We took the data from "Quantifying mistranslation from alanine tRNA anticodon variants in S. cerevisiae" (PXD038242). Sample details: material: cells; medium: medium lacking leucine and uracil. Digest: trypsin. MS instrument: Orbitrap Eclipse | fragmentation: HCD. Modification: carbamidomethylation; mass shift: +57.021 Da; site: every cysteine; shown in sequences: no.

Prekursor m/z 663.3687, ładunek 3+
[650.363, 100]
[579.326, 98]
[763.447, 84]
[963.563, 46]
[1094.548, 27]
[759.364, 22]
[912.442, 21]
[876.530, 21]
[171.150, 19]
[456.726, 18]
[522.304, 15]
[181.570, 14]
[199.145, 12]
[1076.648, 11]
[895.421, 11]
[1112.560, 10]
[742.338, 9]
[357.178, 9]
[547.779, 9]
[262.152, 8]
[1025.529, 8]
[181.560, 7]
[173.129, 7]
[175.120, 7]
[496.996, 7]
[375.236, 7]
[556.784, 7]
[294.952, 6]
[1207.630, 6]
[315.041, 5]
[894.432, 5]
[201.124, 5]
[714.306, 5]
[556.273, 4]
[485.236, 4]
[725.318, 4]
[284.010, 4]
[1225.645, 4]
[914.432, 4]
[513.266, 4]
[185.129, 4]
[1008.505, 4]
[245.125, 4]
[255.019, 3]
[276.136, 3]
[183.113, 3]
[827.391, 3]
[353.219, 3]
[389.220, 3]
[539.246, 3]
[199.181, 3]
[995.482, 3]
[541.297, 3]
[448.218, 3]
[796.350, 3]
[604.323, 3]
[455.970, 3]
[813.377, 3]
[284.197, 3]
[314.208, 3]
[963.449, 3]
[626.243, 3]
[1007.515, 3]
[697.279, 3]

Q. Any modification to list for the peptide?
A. Modified: yes (acetylation on K9).

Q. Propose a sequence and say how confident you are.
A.
* VVGNDAGEK[Acetyl]LSILAGFISR 99%

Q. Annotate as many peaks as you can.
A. 650.363 (y_6), 579.326 (y_5), 763.447 (y_7), 963.563 (y_9), 1094.548 (b_11-H2O), 912.442 (b_9), 876.530 (y_8), 171.150 (a_2), 456.726 (b_9^2+), 522.304 (y_4), 199.145 (b_2), 1076.648 (y_10), 895.421 (b_9-NH3), 1112.560 (b_11), 742.338 (b_8), 357.178 (GEK[Acetyl] internal), 547.779 (b_11-H2O^2+), 262.152 (y_2), 1025.529 (b_10), 173.129 (LS-CO internal), 175.120 (y_1), 375.236 (y_3), 556.784 (b_11^2+), 1207.630 (b_12-H2O), 894.432 (b_9-H2O), 201.124 (LS internal), 556.273 (b_6), 485.236 (b_5), 725.318 (b_8-NH3), 1225.645 (b_12), 513.266 (b_10^2+), 185.129 (LA internal), 1008.505 (b_10-NH3), 245.125 (y_2-NH3), 276.136 (AGF internal), 183.113 (LS-H2O internal), 389.220 (LAGF internal), 539.246 (b_6-NH3), 604.323 (b_12-H2O^2+), 284.197 (K[Acetyl]L internal), 314.208 (LSI internal), 1007.515 (b_10-H2O)

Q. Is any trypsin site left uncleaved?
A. It has none.